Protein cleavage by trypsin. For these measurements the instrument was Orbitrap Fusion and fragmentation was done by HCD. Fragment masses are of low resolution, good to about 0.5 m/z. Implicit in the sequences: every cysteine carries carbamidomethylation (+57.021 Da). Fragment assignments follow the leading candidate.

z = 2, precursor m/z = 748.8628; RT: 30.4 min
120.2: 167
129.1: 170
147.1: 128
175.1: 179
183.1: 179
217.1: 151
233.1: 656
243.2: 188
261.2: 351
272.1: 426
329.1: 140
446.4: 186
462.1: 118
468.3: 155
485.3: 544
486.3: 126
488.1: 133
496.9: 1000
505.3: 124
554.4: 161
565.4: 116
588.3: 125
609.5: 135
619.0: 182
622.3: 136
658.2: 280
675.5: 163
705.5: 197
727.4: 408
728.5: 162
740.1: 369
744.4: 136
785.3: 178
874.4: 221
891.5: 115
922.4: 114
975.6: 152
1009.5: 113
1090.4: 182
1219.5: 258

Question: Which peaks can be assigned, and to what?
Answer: y_1 (175.1); y_2 (272.1); y_4 (485.3); y_7 (744.4); y_8 (891.5); y_8++ (446.4); y_9++ (496.9); y_10++ (554.4); y_11++ (619.0); y_12++ (675.5); b_2 (261.2); b_4 (505.3); y_4-NH3 (468.3); y_7-NH3 (727.4); y_8-NH3 (874.4); y_10-NH3 (1090.4); y_11-NH3 (1219.5); b_2-H2O (243.2); b_5-H2O (588.3); a_2 (233.1); precursor-H2O++ (740.1); y_4 M+1 (486.3); y_7-NH3 M+1 (728.5)

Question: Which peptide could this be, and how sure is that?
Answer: FLEDTFGSDGRPR
How sure: 99%
Lower-ranked matches: none

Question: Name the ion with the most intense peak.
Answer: The signal at m/z 496.9 corresponds to y_9++, namely the last 9 residues (TFGSDGRPR), charge 2+.

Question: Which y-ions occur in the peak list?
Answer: y1, y2, y4, y7, y8, y9, y10, y11 and y12.

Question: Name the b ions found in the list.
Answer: b2 and b4.